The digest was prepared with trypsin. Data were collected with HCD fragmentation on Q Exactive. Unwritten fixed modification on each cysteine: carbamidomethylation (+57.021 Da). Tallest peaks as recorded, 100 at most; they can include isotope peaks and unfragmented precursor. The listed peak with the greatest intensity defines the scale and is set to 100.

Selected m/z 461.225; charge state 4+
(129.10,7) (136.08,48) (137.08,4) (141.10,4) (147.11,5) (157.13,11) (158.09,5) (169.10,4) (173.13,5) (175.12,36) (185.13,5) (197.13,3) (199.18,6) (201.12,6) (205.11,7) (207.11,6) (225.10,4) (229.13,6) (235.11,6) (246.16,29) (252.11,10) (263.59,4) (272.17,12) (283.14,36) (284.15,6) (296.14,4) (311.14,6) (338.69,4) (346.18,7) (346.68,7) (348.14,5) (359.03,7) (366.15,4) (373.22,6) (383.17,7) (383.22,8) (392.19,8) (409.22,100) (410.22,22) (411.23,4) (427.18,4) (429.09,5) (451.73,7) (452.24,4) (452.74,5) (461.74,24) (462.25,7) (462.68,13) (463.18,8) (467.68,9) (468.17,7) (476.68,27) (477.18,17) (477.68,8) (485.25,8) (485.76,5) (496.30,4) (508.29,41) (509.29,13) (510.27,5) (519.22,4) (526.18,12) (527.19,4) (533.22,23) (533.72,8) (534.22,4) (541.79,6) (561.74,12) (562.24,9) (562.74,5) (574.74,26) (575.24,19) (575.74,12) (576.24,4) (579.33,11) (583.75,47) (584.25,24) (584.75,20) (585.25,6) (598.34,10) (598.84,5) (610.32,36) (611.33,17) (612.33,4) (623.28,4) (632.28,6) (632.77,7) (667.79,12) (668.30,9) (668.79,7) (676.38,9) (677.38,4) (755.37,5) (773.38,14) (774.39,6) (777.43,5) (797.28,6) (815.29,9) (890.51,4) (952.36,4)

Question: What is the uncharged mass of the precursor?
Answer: Applying (m/z − 1.00728) × 4 yields 1840.871 Da.

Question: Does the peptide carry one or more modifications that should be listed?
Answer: No modification to report.

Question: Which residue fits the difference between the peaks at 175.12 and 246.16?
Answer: The gap comes to 71.04. The residue that fits is alanine (A), residue mass 71.04.

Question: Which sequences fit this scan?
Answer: {"HNNCMASHLTPAVYAR": 0.99}

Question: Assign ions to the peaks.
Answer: 136.08 is imm(Y), 137.08 is imm(Y) iso1, 141.10 is PA-CO internal, 158.09 is y1-NH3, 169.10 is PA internal, 175.12 is y1, 205.11 is y3^2+, 207.11 is YA-CO internal, 225.10 is SH internal, 229.13 is y2-NH3, 235.11 is YA internal, 246.16 is y2, 252.11 is b2, 263.59 is b4^2+, 296.14 is ASH internal, 338.69 is y6^2+, 348.14 is b3-H2O, 366.15 is b3, 392.19 is y3-NH3, 409.22 is y3, 410.22 is y3 iso1, 411.23 is y3 iso2, 467.68 is b8-H2O^2+, 468.17 is b8-H2O^2+ iso1, 476.68 is b8^2+, 477.18 is b8^2+ iso1, 477.68 is b8^2+ iso2, 508.29 is y4, 526.18 is b4, 527.19 is b4 iso1, 533.22 is b9^2+, 533.72 is b9^2+ iso1, 534.22 is b9^2+ iso2, 574.74 is b10-H2O^2+, 575.24 is b10-H2O^2+ iso1, 575.74 is b10-H2O^2+ iso2, 576.24 is b10-H2O^2+ iso3, 579.33 is y5, 583.75 is b10^2+, 584.25 is b10^2+ iso1, 584.75 is b10^2+ iso2, 585.25 is b10^2+ iso3, 632.28 is b11^2+, 667.79 is b12^2+, 668.30 is b12^2+ iso1, 668.79 is b12^2+ iso2, 676.38 is y6, 677.38 is y6 iso1, 777.43 is y7, 797.28 is b7-H2O, 815.29 is b7, 890.51 is y8, 952.36 is b8

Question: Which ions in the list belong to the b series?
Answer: b2, b3, b4, b7, b8, b9, b10, b11 and b12.

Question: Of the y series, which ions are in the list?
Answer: y1, y2, y3, y4, y5, y6, y7 and y8.

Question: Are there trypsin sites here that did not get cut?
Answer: The peptide contains none.